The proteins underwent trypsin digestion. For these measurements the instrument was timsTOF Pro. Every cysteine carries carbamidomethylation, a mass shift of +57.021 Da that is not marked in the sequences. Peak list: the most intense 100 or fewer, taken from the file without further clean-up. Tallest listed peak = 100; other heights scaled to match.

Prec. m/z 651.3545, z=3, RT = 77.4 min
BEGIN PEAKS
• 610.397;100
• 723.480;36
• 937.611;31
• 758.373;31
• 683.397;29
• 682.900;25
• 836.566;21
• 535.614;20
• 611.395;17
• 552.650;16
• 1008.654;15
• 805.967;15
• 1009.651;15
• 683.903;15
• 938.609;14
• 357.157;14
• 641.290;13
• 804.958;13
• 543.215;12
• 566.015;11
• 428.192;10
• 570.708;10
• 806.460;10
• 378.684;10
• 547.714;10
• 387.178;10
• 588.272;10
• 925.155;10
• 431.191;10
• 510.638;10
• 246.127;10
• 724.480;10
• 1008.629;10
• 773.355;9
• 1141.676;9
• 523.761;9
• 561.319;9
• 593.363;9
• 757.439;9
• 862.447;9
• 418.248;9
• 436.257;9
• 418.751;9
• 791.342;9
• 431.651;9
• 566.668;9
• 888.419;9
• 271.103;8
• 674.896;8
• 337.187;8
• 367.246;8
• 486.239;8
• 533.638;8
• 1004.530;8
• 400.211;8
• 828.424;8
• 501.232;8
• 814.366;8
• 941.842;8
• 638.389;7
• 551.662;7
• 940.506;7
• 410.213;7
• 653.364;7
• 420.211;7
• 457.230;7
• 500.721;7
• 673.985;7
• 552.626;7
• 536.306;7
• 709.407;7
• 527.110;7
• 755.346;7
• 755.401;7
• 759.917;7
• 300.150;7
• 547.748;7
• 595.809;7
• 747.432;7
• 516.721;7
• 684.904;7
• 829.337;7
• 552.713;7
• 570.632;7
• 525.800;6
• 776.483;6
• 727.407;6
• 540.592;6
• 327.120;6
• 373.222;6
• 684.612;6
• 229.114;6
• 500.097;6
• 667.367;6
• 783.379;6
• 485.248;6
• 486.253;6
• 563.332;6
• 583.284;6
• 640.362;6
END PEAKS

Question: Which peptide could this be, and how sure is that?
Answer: DIDPFPQMATLLPLRPK (prob. 99%)

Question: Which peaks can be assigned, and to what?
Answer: 229.114 = b2, 357.157 = internal PQM, 428.192 = internal PQMA, 593.363 = y5-NH3, 610.397 = y5, 611.395 = y5 13C, 682.900 = y12++, 683.397 = y12++ 13C, 683.903 = y12++ 13C2, 723.480 = y6, 724.480 = y6 13C, 747.432 = y13-H2O++, 804.958 = y14++, 836.566 = y7, 937.611 = y8, 938.609 = y8 13C, 1008.654 = y9, 1009.651 = y9 13C